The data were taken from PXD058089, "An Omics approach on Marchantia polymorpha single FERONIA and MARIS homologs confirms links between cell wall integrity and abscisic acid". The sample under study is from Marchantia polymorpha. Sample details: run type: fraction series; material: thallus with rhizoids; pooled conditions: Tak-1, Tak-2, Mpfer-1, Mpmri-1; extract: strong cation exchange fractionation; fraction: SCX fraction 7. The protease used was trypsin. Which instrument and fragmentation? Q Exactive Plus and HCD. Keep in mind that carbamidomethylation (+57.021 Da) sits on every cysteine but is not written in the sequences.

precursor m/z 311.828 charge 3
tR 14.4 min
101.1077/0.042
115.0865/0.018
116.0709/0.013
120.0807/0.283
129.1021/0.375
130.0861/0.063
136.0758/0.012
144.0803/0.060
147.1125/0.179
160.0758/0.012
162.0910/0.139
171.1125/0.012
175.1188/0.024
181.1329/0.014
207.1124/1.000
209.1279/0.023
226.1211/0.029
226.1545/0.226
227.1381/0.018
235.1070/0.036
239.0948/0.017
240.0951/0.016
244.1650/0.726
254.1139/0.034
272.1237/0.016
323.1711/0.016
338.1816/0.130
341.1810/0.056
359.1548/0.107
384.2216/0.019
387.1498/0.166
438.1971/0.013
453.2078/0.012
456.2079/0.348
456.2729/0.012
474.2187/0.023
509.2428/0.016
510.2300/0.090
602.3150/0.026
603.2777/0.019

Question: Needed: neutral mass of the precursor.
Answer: Subtract 1.00728 from the m/z and multiply the result by 3: 932.462 Da.

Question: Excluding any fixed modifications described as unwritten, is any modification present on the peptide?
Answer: Modifications to report: none.

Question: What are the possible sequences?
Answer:
1. SFPKDDPK	0.99

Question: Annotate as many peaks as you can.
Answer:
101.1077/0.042 Imm-K
115.0865/0.018 unknown
116.0709/0.013 unknown
120.0807/0.283 Imm-F
129.1021/0.375 y1-H2O
130.0861/0.063 y1-NH3
136.0758/0.012 unknown
144.0803/0.060 unknown
147.1125/0.179 y1
160.0758/0.012 unknown
162.0910/0.139 unknown
171.1125/0.012 unknown
175.1188/0.024 unknown
181.1329/0.014 unknown
207.1124/1.000 a2
209.1279/0.023 unknown
226.1211/0.029 unknown
226.1545/0.226 y2-H2O
227.1381/0.018 y2-NH3
235.1070/0.036 b2
239.0948/0.017 unknown
240.0951/0.016 unknown
244.1650/0.726 y2
254.1139/0.034 unknown
272.1237/0.016 unknown
323.1711/0.016 unknown
338.1816/0.130 unknown
341.1810/0.056 y3-H2O
359.1548/0.107 int KDD
384.2216/0.019 unknown
387.1498/0.166 unknown
438.1971/0.013 unknown
453.2078/0.012 unknown
456.2079/0.348 y4-H2O
456.2729/0.012 unknown
474.2187/0.023 y4
509.2428/0.016 unknown
510.2300/0.090 unknown
602.3150/0.026 y5
603.2777/0.019 unknown

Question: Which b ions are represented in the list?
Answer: b2.

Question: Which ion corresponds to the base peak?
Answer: m/z 207.1124 represents a2, namely the first 2 residues (SF), charge 1+, minus CO.

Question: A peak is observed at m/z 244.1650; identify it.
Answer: The peak at m/z 244.1650 comes from y2, that is, the last 2 residues (PK), charge 1+.